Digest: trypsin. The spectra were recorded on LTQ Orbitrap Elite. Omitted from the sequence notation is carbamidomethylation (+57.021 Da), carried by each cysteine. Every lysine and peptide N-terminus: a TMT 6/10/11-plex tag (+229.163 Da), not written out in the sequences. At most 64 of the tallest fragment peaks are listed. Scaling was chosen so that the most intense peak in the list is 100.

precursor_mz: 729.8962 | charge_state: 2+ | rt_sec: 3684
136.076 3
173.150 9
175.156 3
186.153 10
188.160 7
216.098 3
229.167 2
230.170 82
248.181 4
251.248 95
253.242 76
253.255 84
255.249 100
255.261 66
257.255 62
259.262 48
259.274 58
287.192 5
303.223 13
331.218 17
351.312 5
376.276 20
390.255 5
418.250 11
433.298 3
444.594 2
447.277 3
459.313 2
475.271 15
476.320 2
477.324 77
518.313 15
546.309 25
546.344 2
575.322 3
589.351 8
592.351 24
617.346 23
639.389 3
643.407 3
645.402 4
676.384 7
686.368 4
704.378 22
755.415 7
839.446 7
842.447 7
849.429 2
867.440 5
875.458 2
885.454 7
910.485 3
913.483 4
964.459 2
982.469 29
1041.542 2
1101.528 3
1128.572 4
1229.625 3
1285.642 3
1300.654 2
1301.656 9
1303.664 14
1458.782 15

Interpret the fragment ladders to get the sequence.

The precursor ion (m/z 729.8962, charge 2+) has a neutral mass of 1457.778 Da.

Take water plus a proton (19.018) as the start and read the y series from the C-terminus:
y1 376.276: +357.258 = K(+229.16)
y2 477.324: +101.048 = T
y3 592.351: +115.027 = a mass that would fit D
y4 755.415: +163.064 = Y
y5 842.447: +87.032 = S
y6 913.483: +71.036 = A
y 1041.542: +128.059 = a gap, perhaps Q, or A + G
y 1128.572: +87.030 = S
From the final y ion to the full peptide (MH+): 330.21 = T with the terminal +229.16

The b series is read from the N-terminus and starts from a proton (1.007):
b1 331.218: +330.211 = T with the terminal +229.16
b2 418.250: +87.032 = S
b3 475.271: +57.021 = G
b4 546.309: +71.038 = A
b5 617.346: +71.037 = A
b6 704.378: +87.032 = S
b7 867.440: +163.062 = Y
b8 982.469: +115.029 = a mass that would fit D
Subtracting water and the last b ion from MH+: 458.31 = a gap, perhaps K(+229.16) + T

From these steps alone: TSGAASY<gap 115.029>TK.

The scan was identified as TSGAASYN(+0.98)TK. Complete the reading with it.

115.029: N(+0.98), 115.027 by calculation
The peptide's calculated mass is 1457.777 Da.

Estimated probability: 99%
Explained peaks: y1 at 376.276; y2 at 477.324; y3 at 592.351; y4 at 755.415; y5 at 842.447; y6 at 913.483; y8 at 1041.542; y9 at 1128.572; b1 at 331.218; b2 at 418.250; b3 at 475.271; b4 at 546.309; b5 at 617.346; b6 at 704.378; b7 at 867.440; b8 at 982.469; y2-H2O at 459.313; y3-NH3 at 575.322; b6-H2O at 686.368; b7-H2O at 849.429; b8-H2O at 964.459; a1 at 303.223; a2 at 390.255; a3 at 447.277; a4 at 518.313; a5 at 589.351; a6 at 676.384; a7 at 839.446; parent at 1458.782; internal SGA at 216.098; imm(Y) at 136.076; cleaved tag at 230.170